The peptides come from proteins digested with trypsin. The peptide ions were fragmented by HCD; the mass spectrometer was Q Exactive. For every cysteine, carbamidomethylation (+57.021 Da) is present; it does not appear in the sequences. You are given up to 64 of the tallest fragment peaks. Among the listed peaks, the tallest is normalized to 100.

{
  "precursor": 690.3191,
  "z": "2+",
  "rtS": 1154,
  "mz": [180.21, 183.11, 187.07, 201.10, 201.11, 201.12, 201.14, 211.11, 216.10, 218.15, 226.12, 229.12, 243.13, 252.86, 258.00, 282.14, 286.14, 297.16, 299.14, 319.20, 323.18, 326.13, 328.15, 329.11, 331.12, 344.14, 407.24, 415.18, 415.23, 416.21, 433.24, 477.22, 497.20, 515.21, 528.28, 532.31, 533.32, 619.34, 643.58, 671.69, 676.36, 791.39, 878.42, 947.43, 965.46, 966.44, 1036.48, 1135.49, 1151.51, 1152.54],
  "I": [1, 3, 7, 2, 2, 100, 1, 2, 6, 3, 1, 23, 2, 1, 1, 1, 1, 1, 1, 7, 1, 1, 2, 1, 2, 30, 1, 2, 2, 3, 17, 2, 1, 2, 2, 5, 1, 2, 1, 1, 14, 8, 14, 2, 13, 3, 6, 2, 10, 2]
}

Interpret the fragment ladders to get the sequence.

The precursor sits at m/z 690.3191 with charge 2+, so the neutral mass is 1378.624 Da.

Beginning at water plus a proton (19.018), read the y ions from the C-terminus:
y2 218.15: +199.13 = a gap (could be A + K, in either order)
y3 319.20: +101.05 = T
y4 433.24: +114.04 = N
y5 532.31: +99.07 = V
y6 619.34: +87.03 = S
y7 676.36: +57.02 = G
y8 791.39: +115.03 = D
y9 878.42: +87.03 = S
y10 965.46: +87.04 = S
y11 1036.48: +71.02 = A
y12 1151.51: +115.03 = D
Delta (MH+ - last y): 228.12 = a gap (could be D + L/I, or E + V, in either order)

The b ions, taken from the N-terminus, build up from a proton (1.007):
b2 229.12: +228.11 = a gap (could be D + L/I, or E + V, or M + P, in either order)
b3 344.14: +115.02 = D
b4 415.18: +71.04 = A

From these steps alone: [228.11 Da]DASSDGSVNT[199.13 Da].

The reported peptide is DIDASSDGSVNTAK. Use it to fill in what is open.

The gap of 228.11 is DI, calculated 228.111.
The gap of 199.13 is AK, calculated 199.132.
The whole peptide comes to 1378.621 Da, against 1378.624 measured.

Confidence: 0.99
Fragment annotation: 187.07 -> int(DA); 201.12 -> a2; 211.11 -> b2-H2O; 216.10 -> int(NT); 218.15 -> y2; 229.12 -> b2; 319.20 -> y3; 326.13 -> b3-H2O; 344.14 -> b3; 415.18 -> b4; 415.23 -> y4-H2O; 416.21 -> y4-NH3; 433.24 -> y4; 532.31 -> y5; 619.34 -> y6; 676.36 -> y7; 791.39 -> y8; 878.42 -> y9; 947.43 -> y10-H2O; 965.46 -> y10; 1036.48 -> y11; 1151.51 -> y12